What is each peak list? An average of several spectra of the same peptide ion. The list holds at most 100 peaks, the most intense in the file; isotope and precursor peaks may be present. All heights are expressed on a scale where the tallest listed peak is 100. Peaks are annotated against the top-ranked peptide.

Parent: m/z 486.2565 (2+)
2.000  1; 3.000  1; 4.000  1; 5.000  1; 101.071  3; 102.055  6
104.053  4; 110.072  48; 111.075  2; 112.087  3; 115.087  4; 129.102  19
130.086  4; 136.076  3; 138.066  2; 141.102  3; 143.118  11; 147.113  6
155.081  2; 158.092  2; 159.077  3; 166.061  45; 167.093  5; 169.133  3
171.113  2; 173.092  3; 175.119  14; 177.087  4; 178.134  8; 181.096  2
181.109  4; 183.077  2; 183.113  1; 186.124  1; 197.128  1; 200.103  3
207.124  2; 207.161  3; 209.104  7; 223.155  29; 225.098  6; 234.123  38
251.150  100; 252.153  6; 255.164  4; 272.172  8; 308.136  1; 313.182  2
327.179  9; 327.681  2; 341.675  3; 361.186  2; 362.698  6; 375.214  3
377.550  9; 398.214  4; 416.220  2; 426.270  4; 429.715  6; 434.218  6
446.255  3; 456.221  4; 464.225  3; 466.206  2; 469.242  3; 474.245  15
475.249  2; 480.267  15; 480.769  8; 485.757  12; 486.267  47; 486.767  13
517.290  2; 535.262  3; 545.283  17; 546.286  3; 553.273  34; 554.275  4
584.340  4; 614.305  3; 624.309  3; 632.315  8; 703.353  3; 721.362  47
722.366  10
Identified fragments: y2 177.087, y5 456.221, y6 553.273, y7 624.309, y8 721.362, y8++ 361.186, y9++ 429.715, b2 251.150, b6++ 327.179, b7++ 362.698, b8++ 398.214, y2-H2O 159.077, y6-H2O 535.262, y8-H2O 703.353, a2 223.155, int(HA-CO) 181.109, int(HA) 209.104, int(PHAAS) 464.225, int(PAPHA) 474.245, int(PAPHAA) 545.283, H immonium 110.072, H immonium isotope 111.075, b2 isotope 252.153, b6++ isotope 327.681, int(PAPHA) isotope 475.249, int(PAPHAA) isotope 546.286, y6 isotope 554.275, y8 isotope 722.366
First choice: LHPAPHAASA (confidence 0.99)
Cleavages seen: 8 of 9
From protein: Glutaredoxin-like protein NrdH (nrdH, P0AC65)
Protein positions: 72-81

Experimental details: The sample originates from Escherichia coli. How were the ions fragmented? By HCD.